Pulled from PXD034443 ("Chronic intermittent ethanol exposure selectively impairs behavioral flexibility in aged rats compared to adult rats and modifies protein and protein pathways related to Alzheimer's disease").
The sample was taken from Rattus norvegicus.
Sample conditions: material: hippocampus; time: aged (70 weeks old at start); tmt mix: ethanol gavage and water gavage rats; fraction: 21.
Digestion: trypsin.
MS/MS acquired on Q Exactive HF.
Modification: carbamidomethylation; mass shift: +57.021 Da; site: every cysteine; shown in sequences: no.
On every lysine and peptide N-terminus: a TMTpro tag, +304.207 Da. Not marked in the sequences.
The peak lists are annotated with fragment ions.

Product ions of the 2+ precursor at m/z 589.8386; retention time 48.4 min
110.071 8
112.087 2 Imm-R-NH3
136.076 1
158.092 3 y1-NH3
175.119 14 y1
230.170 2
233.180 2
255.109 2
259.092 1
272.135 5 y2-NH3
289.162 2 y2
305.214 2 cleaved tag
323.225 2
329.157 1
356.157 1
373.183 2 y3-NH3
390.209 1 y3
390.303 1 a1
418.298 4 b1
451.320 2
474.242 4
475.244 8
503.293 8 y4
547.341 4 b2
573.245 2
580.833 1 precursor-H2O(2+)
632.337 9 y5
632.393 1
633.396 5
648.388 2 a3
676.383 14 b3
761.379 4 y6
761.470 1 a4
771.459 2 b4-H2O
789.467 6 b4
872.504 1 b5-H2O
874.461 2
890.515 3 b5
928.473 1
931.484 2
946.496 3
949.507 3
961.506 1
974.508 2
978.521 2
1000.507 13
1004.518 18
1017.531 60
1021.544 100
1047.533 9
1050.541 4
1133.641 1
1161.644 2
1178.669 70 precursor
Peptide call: LEELTNR
Estimated confidence: 90%
Other candidates: LEEITNR (10%)
Calculated monoisotopic mass: 1177.6627 Da
Mass error: -0.1 ppm
Bonds covered: 6 of 6
Residues whose order the peaks leave open: none